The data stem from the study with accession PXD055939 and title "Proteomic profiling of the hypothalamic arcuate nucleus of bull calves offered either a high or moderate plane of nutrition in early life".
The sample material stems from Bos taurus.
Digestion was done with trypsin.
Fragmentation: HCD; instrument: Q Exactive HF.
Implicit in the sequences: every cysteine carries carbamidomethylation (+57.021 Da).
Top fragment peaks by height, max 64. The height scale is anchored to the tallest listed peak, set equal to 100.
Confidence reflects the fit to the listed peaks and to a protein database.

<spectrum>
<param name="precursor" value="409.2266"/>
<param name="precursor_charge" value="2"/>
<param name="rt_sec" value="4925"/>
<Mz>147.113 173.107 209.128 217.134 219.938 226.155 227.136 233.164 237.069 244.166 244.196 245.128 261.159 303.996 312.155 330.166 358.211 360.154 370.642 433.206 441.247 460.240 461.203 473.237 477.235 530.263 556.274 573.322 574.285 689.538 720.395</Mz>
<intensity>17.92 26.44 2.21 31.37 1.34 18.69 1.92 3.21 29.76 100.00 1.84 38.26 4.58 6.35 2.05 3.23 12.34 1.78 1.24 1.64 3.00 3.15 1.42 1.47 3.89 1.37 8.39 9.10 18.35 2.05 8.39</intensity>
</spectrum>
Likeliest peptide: PFIN[Deamidated]TPK [weak]; alternatively FPIN[Deamidated]TPK [very weak]
Observed mass: 816.439 Da
Fragment annotation for the first candidate: y1 147.11, y2 244.17, y4 460.24, y5 573.32, y6 720.40, b2 245.13, b3 358.21, b4 473.24, b5 574.29, y2-H2O 226.16, y2-NH3 227.14, b5-H2O 556.27, a2 217.13, FI-CO internal 233.16, FI internal 261.16, IN[Deamidated]T-H2O internal 312.16, IN[Deamidated]T internal 330.17, FIN[Deamidated]T internal 477.24